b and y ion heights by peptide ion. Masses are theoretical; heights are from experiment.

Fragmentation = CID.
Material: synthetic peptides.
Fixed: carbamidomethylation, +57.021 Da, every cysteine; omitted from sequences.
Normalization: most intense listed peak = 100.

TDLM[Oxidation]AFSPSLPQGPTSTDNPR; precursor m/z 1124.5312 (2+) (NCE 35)
- [386.215, 2] y3
- [477.201, 1] b4
- [548.238, 1] b5
- [602.289, 2] y5
- [689.321, 3] y6
- [695.307, 4] b6
- [782.339, 7] b7
- [887.422, 5] y8
- [944.443, 11] y9
- [959.952, 8] y18++
- [966.424, 2] b9
- [1016.494, 4] y19++
- [1072.502, 1] y10
- [1079.508, 33] b10
- [1169.555, 100] y11
- [1282.639, 5] y12
- [1304.619, 4] b12
- [1361.641, 3] b13
- [1369.671, 2] y13
- [1466.723, 46] y14
- [1553.755, 22] y15
- [1559.741, 2] b15
- [1700.824, 3] y16
- [1771.861, 2] y17
- [1862.848, 1] b18
- [1976.891, 3] b19

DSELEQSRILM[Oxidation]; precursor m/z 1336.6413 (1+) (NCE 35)
- [702.294, 1] b6
- [763.413, 8] y6
- [789.326, 2] b7
- [945.427, 12] b8
- [1005.540, 16] y8
- [1058.511, 6] b9
- [1134.582, 2] y9
- [1171.595, 41] b10
- [1221.614, 100] y10

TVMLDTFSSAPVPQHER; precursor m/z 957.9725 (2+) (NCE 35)
- [304.162, 2] y2
- [332.164, 2] b3
- [441.220, 4] y3
- [560.275, 3] b5
- [661.323, 1] b6
- [666.332, 100] y5
- [678.339, 3] y12++
- [735.852, 3] y13++
- [765.400, 3] y6
- [792.394, 6] y14++
- [808.391, 4] b7
- [857.914, 14] y15++
- [862.453, 89] y7
- [895.423, 4] b8
- [933.490, 23] y8
- [1020.522, 23] y9
- [1053.492, 8] b10
- [1107.554, 35] y10
- [1249.613, 7] b12
- [1254.623, 14] y11
- [1355.670, 13] y12
- [1470.697, 10] y13
- [1474.725, 2] b14
- [1583.781, 2] y14
- [1611.784, 4] b15
- [1714.822, 1] y15
- [1740.826, 6] b16

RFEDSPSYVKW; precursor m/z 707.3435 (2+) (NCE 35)
- [205.097, 1] y1
- [333.192, 15] y2
- [341.682, 1] y5++
- [432.261, 4] y3
- [433.219, 3] b3
- [491.717, 2] b8++
- [541.251, 2] b9++
- [548.246, 47] b4
- [595.324, 2] y4
- [605.299, 4] b10++
- [629.293, 2] y10++
- [635.278, 10] b5
- [779.409, 3] y6
- [819.363, 9] b7
- [866.441, 30] y7
- [981.468, 2] y8
- [982.427, 37] b8
- [1081.495, 100] b9
- [1209.590, 13] b10
- [1257.579, 1] y10

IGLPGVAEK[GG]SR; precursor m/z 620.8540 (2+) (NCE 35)
- [284.197, 2] b3
- [352.688, 3] y5++
- [479.259, 100] y8++
- [490.282, 2] b9++
- [504.289, 3] y3
- [535.801, 10] y9++
- [537.340, 5] b6
- [564.312, 9] y10++
- [608.377, 3] b7
- [633.331, 4] y4
- [704.369, 10] y5
- [737.419, 2] b8
- [803.437, 1] y6
- [860.458, 3] y7
- [957.511, 11] y8
- [979.557, 1] b9

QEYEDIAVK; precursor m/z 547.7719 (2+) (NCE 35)
- [246.181, 19] y2
- [258.108, 12] b2
- [317.218, 64] y3
- [419.221, 100] y7++
- [421.172, 3] b3
- [430.302, 48] y4
- [483.743, 50] y8++
- [665.241, 6] b5
- [674.372, 53] y6
- [778.325, 1] b6
- [837.435, 50] y7
- [849.362, 2] b7
- [948.431, 4] b8
- [966.478, 2] y8

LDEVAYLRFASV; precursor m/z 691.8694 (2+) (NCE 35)
- [205.118, 14] y2
- [229.118, 8] b2
- [276.155, 3] y3
- [358.161, 13] b3
- [423.224, 13] y4
- [457.229, 19] b4
- [463.758, 5] y8++
- [480.761, 3] b8++
- [513.293, 2] y9++
- [528.266, 19] b5
- [554.295, 11] b9++
- [577.814, 14] y10++
- [579.325, 63] y5
- [589.814, 32] b10++
- [633.330, 97] b11++
- [635.327, 9] y11++
- [804.414, 31] b7
- [855.472, 60] y7
- [926.509, 70] y8
- [960.515, 44] b8
- [1025.578, 13] y9
- [1107.583, 15] b9
- [1154.620, 5] y10
- [1178.620, 100] b10
- [1265.652, 3] b11

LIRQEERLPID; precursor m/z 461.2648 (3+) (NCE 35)
- [134.045, 3] y1
- [227.175, 1] b2
- [344.182, 2] y3
- [385.214, 1] b6++
- [511.335, 1] b4
- [519.806, 21] b8++
- [568.333, 4] b9++
- [578.309, 10] y9++
- [624.875, 100] b10++
- [634.852, 2] y10++